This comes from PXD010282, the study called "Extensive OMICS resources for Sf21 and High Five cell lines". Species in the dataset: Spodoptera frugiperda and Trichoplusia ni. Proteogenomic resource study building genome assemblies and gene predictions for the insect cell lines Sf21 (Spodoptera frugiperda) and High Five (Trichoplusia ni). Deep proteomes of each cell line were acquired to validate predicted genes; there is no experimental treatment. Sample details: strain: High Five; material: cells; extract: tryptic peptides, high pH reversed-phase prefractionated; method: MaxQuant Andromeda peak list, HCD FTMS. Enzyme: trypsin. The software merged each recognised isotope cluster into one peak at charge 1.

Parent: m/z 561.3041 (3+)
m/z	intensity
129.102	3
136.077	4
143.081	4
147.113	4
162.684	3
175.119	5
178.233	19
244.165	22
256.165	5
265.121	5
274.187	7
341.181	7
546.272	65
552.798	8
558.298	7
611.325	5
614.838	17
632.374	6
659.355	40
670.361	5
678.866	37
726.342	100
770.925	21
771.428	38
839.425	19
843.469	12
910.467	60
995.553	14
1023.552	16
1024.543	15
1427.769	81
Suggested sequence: RIPDEDIALLGMNPK [very high]
Mods: none | Calculated mass: 1680.8869 Da | Mass error: +2.1 ppm | Share of listed intensity explained: 58% | Bond coverage: 8 of 14 | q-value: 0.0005 | Residues the ladder does not order: R1-E5, G11-N13
Labelled peaks: 147.11 is y1, 244.17 is y2, 546.27 is y5, 659.36 is y6, 843.47 is y8, 611.33 is b5, 726.34 is b6, 839.43 is b7, 910.47 is b8, 1023.55 is b9, 129.10 is y1-H2O, 341.18 is y3-NH3, 265.12 is y5-NH3^2, 175.12 is b3-H2O^2, 995.55 is a9